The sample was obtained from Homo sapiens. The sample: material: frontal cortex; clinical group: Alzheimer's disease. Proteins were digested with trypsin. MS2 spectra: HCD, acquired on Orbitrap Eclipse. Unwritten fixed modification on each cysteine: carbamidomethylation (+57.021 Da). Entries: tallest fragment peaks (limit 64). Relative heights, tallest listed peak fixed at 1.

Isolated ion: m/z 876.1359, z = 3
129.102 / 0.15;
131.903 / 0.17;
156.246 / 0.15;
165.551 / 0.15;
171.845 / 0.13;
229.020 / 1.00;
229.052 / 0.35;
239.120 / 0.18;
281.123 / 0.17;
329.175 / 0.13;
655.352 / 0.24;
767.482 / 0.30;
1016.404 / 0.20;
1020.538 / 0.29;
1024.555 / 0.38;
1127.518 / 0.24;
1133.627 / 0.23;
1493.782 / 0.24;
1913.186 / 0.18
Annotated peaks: y7 = 767.48 | y9 +PC = 1024.56 | y12++ +PTS = 655.35 | y14 +PS = 1493.78 | b9 = 1020.54 | b10 +L = 1133.63
Assignment: KTAQDTLYVLPSPTSPCPSPVLVR, 60%